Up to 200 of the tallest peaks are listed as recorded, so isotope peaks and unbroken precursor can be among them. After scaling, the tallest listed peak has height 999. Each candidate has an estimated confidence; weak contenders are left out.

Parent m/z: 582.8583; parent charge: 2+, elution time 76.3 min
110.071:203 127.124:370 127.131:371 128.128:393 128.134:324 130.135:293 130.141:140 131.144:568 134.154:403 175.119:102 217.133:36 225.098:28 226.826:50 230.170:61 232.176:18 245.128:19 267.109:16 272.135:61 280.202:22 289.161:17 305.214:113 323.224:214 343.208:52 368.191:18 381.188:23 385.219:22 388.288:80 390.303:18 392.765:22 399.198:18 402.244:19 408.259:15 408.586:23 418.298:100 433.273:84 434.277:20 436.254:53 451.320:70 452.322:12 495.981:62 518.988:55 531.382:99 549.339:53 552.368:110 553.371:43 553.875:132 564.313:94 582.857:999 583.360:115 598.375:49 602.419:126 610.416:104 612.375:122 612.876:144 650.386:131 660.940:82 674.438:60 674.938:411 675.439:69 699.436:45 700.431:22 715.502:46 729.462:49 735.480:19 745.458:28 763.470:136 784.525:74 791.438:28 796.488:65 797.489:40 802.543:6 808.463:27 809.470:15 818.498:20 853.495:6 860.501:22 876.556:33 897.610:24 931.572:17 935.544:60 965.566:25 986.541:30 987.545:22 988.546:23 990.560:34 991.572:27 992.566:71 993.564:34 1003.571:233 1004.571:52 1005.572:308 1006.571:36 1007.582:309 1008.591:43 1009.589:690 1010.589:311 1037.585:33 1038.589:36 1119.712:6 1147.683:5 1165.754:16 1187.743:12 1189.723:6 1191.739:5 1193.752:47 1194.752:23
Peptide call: [TMTpro]-MLTLLNR 0.90
Elemental formula: C45[13C]7H94N12[15N]2O13S
Monoisotopic mass: 1163.7021 Da
Mass error: -0.0 ppm
Explained intensity: 45%
Bonds covered: 6 of 6
Measured neutral mass: 1163.702 Da
Stretches of unproven order: none
Peak assignments:
precursor²⁺	582.857
tag reporter	131.144
tag reporter	134.154
tag reporter	128.128
tag reporter	127.131
tag reporter	127.124
tag reporter	128.134
tag reporter	130.135
tag reporter	130.141
b_4	763.470
b_3	650.386
precursor²⁺ iso1	583.360
tag ion	305.214
y_1	175.119
y_2-NH3	272.135
b_1	436.254
b_2	549.339
y_6	729.462
b_5	876.556
b_4-H2O	745.458
y_3-NH3	385.219
y_3	402.244
a_4	735.480
y_2	289.161
a_1	408.259

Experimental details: The protease here was trypsin. For these measurements the instrument was Orbitrap Fusion Lumos.